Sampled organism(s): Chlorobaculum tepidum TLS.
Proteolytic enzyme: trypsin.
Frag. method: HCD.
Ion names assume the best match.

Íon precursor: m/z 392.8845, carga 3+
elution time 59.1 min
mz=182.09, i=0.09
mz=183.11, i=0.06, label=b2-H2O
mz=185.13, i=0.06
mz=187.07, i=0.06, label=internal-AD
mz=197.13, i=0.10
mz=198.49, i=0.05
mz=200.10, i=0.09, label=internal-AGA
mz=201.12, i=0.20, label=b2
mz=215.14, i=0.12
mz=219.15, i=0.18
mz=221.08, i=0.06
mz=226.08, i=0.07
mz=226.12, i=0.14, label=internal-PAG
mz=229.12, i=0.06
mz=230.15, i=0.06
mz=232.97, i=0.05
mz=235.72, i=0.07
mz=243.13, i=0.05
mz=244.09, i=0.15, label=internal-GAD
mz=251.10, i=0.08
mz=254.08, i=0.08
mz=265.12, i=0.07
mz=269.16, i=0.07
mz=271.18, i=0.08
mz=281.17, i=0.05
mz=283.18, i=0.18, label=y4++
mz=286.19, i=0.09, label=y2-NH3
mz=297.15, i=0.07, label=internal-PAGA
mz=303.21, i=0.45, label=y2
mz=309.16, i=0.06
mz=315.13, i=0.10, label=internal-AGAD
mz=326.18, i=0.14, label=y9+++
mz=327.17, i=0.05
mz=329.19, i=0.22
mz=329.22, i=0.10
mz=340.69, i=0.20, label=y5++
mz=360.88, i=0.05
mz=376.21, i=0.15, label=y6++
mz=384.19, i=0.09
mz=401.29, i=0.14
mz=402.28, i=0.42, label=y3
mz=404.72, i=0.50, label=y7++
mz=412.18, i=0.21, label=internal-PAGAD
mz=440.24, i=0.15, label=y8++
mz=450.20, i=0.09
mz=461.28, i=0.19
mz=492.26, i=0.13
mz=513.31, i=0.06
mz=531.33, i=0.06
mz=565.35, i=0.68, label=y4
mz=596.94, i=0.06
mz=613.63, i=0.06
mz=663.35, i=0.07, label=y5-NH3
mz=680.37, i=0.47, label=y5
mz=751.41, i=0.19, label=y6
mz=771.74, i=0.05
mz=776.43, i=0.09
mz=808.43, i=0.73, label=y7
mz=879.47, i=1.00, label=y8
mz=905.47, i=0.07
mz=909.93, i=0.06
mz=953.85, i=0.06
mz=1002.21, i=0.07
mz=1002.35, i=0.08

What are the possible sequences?
SIPAGADYVKR (prob. 0.99)